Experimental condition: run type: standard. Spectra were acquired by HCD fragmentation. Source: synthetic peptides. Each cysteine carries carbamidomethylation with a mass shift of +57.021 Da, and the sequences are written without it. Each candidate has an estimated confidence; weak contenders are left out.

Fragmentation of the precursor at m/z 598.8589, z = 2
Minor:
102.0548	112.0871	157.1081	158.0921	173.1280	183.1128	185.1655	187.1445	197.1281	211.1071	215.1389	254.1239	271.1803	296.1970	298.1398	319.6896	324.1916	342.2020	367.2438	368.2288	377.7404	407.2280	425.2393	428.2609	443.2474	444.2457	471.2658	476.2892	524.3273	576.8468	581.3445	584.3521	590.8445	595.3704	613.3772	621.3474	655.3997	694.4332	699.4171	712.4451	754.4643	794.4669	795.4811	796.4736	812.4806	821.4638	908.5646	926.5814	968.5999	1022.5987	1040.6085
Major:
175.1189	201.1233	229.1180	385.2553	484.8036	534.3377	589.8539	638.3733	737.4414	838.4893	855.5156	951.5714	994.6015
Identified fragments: 201.1233 = a2 | 838.4893 = y7-NH3 | 229.1180 = b2 | 175.1189 = y1 | 589.8539 = precursor-H2O++ | 638.3733 = y5-NH3 | 951.5714 = y8-NH3 | 534.3377 = y9++ | 737.4414 = y6-NH3 | 385.2553 = y3 | 484.8036 = y8++ | 994.6015 = a9 | 855.5156 = y7 | 425.2393 = b4-H2O | 1022.5987 = b9 | 211.1071 = b2-H2O | 428.2609 = y7++ | 215.1389 = internal IT | 968.5999 = y8 | 655.3997 = y5 | 524.3273 = y4-NH3 | 368.2288 = y3-NH3 | 324.1916 = b3-H2O | 342.2020 = b3 | 754.4643 = y6 | 112.0871 = R-NH3 immonium | 187.1445 = internal IT-CO | 443.2474 = b4 | 377.7404 = y6++ | 319.6896 = y5-NH3++ | 476.2892 = y8-NH3++ | 471.2658 = internal TVNR | 197.1281 = internal IT-H2O | 102.0548 = a1 | 367.2438 = y3-H2O | 157.1081 = y1-H2O | 158.0921 = y1-NH3
Ranking:
1. EVITVNRPLR	confident
Mods: none; Formula: C52H93N17O15; Precursor mass error: -0.4 ppm; Matched intensity: 80%; Bond coverage: 7 of 9; Precursor neutral mass: 1195.703 Da